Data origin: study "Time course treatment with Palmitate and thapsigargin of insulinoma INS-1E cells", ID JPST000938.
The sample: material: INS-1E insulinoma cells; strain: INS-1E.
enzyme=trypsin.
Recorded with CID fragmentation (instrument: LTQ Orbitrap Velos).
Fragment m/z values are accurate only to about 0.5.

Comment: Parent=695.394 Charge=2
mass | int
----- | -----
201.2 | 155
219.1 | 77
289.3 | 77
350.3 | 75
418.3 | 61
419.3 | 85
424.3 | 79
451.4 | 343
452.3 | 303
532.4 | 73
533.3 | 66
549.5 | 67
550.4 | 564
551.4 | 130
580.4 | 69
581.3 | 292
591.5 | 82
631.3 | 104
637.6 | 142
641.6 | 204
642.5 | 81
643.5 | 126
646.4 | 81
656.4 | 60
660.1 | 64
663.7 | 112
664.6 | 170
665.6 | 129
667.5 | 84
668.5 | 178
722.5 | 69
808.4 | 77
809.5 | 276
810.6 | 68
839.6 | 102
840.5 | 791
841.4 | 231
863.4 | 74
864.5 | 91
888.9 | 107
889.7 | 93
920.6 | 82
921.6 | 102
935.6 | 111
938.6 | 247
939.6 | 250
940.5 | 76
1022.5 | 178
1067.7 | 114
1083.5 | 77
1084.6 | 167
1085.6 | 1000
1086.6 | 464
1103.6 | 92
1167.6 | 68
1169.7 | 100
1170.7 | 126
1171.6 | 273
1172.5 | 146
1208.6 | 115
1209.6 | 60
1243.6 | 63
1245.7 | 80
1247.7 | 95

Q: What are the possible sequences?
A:
1. (+304.21)-FESGDVK(+304.21) (very high, 99%)

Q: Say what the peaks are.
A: 451.4 = y1; 550.4 = y2; 722.5 = y4; 809.5 = y5; 938.6 = y6; 581.3 = b2; 668.5 = b3; 840.5 = b5; 939.6 = b6; 532.4 = y2-18; 920.6 = y6-18; 424.3 = a1; 921.6 = y6-17 or b6-18; 551.4 = y2+i; 810.6 = y5+i; 841.4 = b5+i; 940.5 = b6+i

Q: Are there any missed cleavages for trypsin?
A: None were missed.

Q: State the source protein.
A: COMM domain containing 4 (Commd4, A0A8I5ZSV2, Rattus norvegicus), residues 130 to 136.

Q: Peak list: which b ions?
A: b2, b3, b5 and b6.

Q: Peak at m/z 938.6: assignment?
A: The ion y6 gives the peak at m/z 938.6; it corresponds to the last 6 residues (ESGDVK), charge 1+.